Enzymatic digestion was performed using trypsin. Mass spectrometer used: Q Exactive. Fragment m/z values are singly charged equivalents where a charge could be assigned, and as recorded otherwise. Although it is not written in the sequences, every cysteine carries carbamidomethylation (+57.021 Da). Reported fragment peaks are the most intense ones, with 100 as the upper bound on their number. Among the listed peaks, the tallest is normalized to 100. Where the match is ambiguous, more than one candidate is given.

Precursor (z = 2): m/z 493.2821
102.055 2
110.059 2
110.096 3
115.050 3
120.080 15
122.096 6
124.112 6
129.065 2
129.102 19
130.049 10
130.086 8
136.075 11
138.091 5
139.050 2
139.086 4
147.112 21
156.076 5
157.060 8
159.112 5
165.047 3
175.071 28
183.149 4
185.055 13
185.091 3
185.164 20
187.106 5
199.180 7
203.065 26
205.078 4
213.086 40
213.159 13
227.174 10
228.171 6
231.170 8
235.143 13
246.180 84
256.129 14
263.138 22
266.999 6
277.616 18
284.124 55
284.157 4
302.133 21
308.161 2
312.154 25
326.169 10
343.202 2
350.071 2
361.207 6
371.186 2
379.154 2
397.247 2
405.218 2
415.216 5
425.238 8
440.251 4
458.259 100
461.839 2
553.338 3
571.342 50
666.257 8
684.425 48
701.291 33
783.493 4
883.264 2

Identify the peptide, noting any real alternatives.
DSVILPN[+0.9840]VK
Estimated probability: 99%

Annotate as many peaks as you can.
129.102 = y1-H2O, 130.086 = y1-NH3, 147.112 = y1, 159.112 = SV-CO internal, 175.071 = a2, 185.055 = b2-H2O, 185.091 = PN[+0.9840]-CO internal, 185.164 = VI-CO internal, 187.106 = SV internal, 199.180 = IL-CO internal, 203.065 = b2, 213.086 = PN[+0.9840] internal, 213.159 = VI internal, 227.174 = IL internal, 228.171 = y2-H2O, 246.180 = y2, 284.124 = b3-H2O, 302.133 = b3, 312.154 = PN[+0.9840]V internal, 326.169 = LPN[+0.9840] internal, 361.207 = y3, 415.216 = b4, 425.238 = LPN[+0.9840]V internal, 440.251 = y4-H2O, 458.259 = y4, 571.342 = y5, 684.425 = y6, 783.493 = y7

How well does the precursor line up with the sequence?
The m/z should be 493.2819 in theory, so the error is +0.5 ppm.

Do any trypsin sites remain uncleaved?
No missed cleavages.

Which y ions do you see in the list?
y1, y2, y3, y4, y5, y6 and y7.